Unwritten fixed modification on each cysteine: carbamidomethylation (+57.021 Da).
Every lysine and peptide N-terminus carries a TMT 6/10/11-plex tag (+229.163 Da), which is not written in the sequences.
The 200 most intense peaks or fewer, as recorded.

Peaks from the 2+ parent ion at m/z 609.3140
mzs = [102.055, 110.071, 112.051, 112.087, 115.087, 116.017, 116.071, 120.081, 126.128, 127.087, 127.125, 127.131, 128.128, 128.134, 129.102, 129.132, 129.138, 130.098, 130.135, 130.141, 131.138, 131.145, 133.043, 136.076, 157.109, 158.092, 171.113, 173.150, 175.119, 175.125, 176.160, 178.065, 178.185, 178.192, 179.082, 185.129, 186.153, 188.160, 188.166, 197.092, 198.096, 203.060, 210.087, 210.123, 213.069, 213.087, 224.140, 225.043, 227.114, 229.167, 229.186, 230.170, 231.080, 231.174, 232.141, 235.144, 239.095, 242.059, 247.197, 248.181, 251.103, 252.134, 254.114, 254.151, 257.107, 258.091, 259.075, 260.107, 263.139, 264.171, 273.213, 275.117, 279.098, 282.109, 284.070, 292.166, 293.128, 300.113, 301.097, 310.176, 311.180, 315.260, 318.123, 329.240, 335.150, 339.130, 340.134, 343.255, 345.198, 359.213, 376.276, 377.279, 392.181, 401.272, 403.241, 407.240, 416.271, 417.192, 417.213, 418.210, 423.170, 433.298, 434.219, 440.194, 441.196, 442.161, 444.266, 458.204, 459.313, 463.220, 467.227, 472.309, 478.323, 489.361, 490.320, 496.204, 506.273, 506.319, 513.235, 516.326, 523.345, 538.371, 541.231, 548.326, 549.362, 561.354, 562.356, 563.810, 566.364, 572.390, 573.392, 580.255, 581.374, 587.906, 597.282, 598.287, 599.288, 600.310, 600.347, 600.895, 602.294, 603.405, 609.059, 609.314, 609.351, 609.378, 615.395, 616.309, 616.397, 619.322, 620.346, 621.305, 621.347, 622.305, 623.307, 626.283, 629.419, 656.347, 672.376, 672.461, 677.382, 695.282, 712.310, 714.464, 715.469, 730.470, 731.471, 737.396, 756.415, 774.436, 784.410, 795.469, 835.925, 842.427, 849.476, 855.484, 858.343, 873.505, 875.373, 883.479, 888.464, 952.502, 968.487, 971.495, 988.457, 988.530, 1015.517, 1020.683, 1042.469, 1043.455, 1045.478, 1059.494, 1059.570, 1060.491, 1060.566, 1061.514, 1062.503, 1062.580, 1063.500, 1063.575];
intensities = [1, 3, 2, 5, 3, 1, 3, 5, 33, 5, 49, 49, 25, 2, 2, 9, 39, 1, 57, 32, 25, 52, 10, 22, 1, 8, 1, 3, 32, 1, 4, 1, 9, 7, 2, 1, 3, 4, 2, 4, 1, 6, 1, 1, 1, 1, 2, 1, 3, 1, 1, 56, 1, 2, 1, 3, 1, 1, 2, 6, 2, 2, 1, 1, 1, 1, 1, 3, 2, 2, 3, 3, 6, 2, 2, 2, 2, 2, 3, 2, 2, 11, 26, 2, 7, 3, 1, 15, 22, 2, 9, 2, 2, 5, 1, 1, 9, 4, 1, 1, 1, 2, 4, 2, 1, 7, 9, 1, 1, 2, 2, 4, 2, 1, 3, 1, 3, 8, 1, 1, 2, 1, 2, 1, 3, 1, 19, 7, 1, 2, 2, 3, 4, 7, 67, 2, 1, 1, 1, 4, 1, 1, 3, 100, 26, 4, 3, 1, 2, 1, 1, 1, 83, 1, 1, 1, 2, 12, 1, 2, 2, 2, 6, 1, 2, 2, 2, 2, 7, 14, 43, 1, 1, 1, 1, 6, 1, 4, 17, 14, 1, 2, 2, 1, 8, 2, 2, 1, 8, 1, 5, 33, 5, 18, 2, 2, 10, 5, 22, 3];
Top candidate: LYDYVCR (0.99)
Chemical formula: C52[13C]4H85N12[15N]O15S
Monoisotopic mass: 1216.6113 Da
Precursor error: +1.7 ppm
Matched intensity: 65%
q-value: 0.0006
Protein match: Synemin (SYNM, O15061)
Neutral mass: 1216.613 Da
Residues whose order the peaks leave open: none
Ions assigned: 112.087 = Imm-R-NH3, 126.128 = reporter, 127.125 = reporter, 127.131 = reporter, 128.128 = reporter, 128.134 = reporter, 129.132 = reporter, 129.138 = reporter, 130.135 = reporter, 130.141 = reporter, 131.138 = reporter, 131.145 = reporter, 133.043 = Imm-C(cam), 136.076 = Imm-Y, 157.109 = y1-H2O, 158.092 = y1-NH3, 175.119 = y1, 230.170 = whole tag, 231.174 = whole tag+i, 235.144 = internal YV-CO, 251.103 = internal YD-CO, 260.107 = internal VC, 263.139 = internal YV, 279.098 = internal YD, 315.260 = a1, 318.123 = y2-NH3, 335.150 = y2, 343.255 = b1, 417.192 = y3-NH3, 423.170 = internal YVC, 434.219 = y3, 442.161 = internal YDY, 478.323 = a2, 506.319 = b2, 541.231 = internal YDYV, 580.255 = y4-NH3, 597.282 = y4, 598.287 = y4+i, 599.288 = y4+2i, 600.310 = p-H2O²⁺, 609.314 = p²⁺, 621.347 = b3, 695.282 = y5-NH3, 712.310 = y5, 756.415 = a4, 784.410 = b4, 855.484 = a5, 858.343 = y6-NH3, 875.373 = y6, 883.479 = b5

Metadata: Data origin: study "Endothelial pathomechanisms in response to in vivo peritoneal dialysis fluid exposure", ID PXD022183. Species sampled: Homo sapiens. Cleaved with trypsin. The measurements used Q Exactive as the mass spectrometer and HCD for fragmentation.